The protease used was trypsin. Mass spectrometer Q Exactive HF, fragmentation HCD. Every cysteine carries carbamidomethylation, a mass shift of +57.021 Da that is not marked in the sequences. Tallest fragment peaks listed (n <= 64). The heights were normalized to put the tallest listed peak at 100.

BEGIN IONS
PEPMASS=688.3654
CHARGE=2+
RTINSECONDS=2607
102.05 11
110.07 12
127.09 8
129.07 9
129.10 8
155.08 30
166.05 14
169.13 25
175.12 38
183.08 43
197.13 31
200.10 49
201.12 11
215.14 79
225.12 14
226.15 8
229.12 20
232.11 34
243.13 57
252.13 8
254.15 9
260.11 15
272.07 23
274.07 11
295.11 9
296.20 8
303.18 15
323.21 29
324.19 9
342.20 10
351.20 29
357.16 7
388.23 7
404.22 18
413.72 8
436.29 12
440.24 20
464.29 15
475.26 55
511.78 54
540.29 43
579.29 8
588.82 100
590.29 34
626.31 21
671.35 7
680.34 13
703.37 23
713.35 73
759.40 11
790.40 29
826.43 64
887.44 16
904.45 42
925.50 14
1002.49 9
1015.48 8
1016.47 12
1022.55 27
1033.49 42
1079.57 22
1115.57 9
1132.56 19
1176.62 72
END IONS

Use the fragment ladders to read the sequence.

The precursor sits at m/z 688.3654 with charge 2+, so the neutral mass is 1374.716 Da.

Stepping through the y ions from the C-terminus, beginning from water plus a proton (19.018):
y1 175.12: +156.10 = R
y2 303.18: +128.06 = Q
y3 440.24: +137.06 = H
y4 626.31: +186.07 = W
y5 713.35: +87.04 = S
y6 826.43: +113.08 = L/I
y7 925.50: +99.07 = V
y8 1022.55: +97.05 = P
y9 1079.57: +57.02 = G
y10 1176.62: +97.05 = P
Step from the last y ion to MH+: 199.10 = a gap (could be A + Q, in either order)

These steps get as far as <gap 199.10>PGPVLSWHQR, leaving the gaps open. Leu and Ile weigh the same, so both are written L.

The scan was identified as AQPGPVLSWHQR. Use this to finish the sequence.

AQ accounts for the 199.10 gap (calc. 199.096).
Its calculated mass is 1374.716 Da, and the precursor gives 1374.716.

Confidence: 99%
Labelled peaks: 110.07 -> imm H | 127.09 -> PG-CO internal | 155.08 -> PG internal | 169.13 -> PV-CO internal | 175.12 -> y1 | 183.08 -> b2-NH3 | 197.13 -> PV internal | 200.10 -> b2 | 201.12 -> LS internal | 252.13 -> PGP internal | 254.15 -> GPV internal | 303.18 -> y2 | 351.20 -> PGPV internal | 413.72 -> y6^2 | 440.24 -> y3 | 464.29 -> PGPVL internal | 511.78 -> y8^2 | 540.29 -> y9^2 | 588.82 -> y10^2 | 626.31 -> y4 | 713.35 -> y5 | 826.43 -> y6 | 925.50 -> y7 | 1022.55 -> y8 | 1079.57 -> y9 | 1176.62 -> y10